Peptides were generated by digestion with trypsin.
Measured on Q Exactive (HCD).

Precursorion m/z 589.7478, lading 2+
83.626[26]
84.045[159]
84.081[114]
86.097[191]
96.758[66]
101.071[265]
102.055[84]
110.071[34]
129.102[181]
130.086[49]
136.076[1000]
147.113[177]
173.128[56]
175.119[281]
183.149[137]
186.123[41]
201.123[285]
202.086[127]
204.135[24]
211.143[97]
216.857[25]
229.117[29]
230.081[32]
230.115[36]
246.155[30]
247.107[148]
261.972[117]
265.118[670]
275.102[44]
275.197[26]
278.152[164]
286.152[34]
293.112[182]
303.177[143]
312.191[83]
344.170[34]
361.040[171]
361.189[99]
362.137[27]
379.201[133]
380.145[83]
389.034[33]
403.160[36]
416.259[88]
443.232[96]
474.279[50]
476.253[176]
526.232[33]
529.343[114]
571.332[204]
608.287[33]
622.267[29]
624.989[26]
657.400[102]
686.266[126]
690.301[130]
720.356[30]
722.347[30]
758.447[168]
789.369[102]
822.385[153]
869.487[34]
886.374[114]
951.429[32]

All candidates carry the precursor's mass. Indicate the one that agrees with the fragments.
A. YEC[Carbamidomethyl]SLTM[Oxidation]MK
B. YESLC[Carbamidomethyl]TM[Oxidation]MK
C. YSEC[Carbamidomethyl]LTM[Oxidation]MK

It's B: YESLC[Carbamidomethyl]TM[Oxidation]MK. b and y ions matched to peaks: 5 for A, 7 for B and 4 for C.

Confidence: 95%
Matched peaks: immonium E-H2O (84.045) | immonium K-NH3 (84.081) | immonium L/I (86.097) | immonium E (102.055) | y1-H2O+ (129.102) | y1-NH3+ (130.086) | immonium Y (136.076) | y1+ (147.113) | a2+ (265.118) | b2-H2O+ (275.102) | y2+ (278.152) | b2+ (293.112) | y3-CH4SO+ (361.189) | b3-H2O+ (362.137) | b3+ (380.145) | y4+ (526.232) | y5-CH4SO+ (622.267) | y5+ (686.266) | y7-CH4SO+ (822.385) | y7+ (886.374) | y8-CH4SO+ (951.429)
Probably mixed in: EYQTQLIQR/2 at m/z 589.81, with y1+ (175.119) | y2+ (303.177) | y3+ (416.259) | y4+ (529.343) | y5+ (657.400) | y6+ (758.447)